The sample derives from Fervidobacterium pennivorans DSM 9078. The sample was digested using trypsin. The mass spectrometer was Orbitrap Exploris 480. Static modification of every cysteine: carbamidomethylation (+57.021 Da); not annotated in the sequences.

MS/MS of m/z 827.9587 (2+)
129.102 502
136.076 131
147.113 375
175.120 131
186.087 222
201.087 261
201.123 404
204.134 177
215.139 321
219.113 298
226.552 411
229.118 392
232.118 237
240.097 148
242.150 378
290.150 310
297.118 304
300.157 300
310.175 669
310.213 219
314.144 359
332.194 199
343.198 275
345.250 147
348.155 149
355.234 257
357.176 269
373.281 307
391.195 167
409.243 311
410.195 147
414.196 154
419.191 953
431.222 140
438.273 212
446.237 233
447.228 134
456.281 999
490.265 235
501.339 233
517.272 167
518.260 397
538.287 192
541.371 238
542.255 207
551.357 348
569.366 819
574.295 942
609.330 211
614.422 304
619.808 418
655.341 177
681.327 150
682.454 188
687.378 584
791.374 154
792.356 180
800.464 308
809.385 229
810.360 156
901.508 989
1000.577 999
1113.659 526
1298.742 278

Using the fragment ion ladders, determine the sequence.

Neutral mass 1653.903 Da (precursor m/z 827.9587, 2+).

y-ion ladder, read starting at the C-terminus, from H2O plus a proton (19.018):
y1 147.113: +128.095 = K
y2 204.134: +57.021 = G
y? 332.194: +128.060 = possibly Q, or A + G (order not shown)
y? 446.237: +114.043 = N
y? 517.272: +71.035 = A
y? 574.295: +57.023 = G
y? 687.378: +113.083 = L/I
y? 800.464: +113.086 = L/I
y? 901.508: +101.044 = T
y? 1000.577: +99.069 = V
y? 1113.659: +113.082 = L/I
y? 1298.742: +185.083 = possibly A + N, or G + Q (order not shown)
How far from the last y ion to MH+? 356.17 = an open gap

Reading from the N-terminal end, the b series starts at a proton (1.007):
b2 229.118: +228.111 = possibly D + L/I, or E + V, or M + P (order not shown)
b3 357.176: +128.058 = Q
b4 414.196: +57.020 = G
b5 542.255: +128.059 = Q
b6 655.341: +113.086 = L/I

These steps get as far as (228.111 Da)QGQLVTLLGAN(128.060 Da)GK, leaving the gaps open. L stands for leucine or isoleucine, which have the same mass.

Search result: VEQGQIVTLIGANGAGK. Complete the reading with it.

228.111: VE, 228.111 by calculation
128.060: GA, 128.059 by calculation
Calculated mass 1653.905 Da; observed 1653.903 Da.

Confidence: high, 99%
Peak identities:
  129.102 y1-H2O
  147.113 y1
  186.087 internal-GAG
  201.123 a2
  204.134 y2
  229.118 b2
  242.150 internal-IGA
  314.144 internal-QGQ
  332.194 y4
  355.234 internal-LIGA
  357.176 b3
  414.196 b4
  446.237 y5
  517.272 y6
  542.255 b5
  574.295 y7
  655.341 b6
  687.378 y8
  800.464 y9
  901.508 y10
  1000.577 y11
  1113.659 y12
  1298.742 y14